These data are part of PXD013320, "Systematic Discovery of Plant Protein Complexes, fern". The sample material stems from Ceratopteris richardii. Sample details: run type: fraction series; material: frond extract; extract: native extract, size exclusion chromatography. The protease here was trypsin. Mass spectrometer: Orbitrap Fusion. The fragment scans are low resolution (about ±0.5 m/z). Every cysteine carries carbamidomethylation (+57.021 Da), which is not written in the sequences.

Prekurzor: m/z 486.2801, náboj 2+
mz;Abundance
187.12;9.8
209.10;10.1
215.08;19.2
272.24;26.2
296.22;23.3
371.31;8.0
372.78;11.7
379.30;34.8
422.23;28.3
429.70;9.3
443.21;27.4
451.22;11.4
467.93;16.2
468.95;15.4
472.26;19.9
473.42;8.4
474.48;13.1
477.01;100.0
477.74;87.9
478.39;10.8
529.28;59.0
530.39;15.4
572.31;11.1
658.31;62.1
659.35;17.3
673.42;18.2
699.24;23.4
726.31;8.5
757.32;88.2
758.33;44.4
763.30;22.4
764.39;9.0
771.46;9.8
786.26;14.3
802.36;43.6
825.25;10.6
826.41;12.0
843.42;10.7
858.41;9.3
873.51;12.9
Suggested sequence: ITVEGPVTR (99%)
Modifications: none | Molecular formula: C42H74N12O14 | Error: +0.9 ppm | Matched intensity: 55% | Backbone bonds with an ion: 5 of 8 | Protein: Uncharacterized protein (KP509_01G055000, A0A8T2VD55) | Protein's organism: Ceratopteris richardii | Precursor neutral mass: 970.546 Da
Fragment assignments: 187.12 = a2, 215.08 = b2, 296.22 = b3-H2O, 379.30 = y7^2+, 429.70 = y8^2+, 443.21 = b4, 472.26 = y4, 473.42 = y4 isotope, 477.01 = precursor-H2O^2+, 529.28 = y5, 530.39 = y5 isotope, 658.31 = y6, 659.35 = y6 isotope, 757.32 = y7, 758.33 = y7 isotope, 858.41 = y8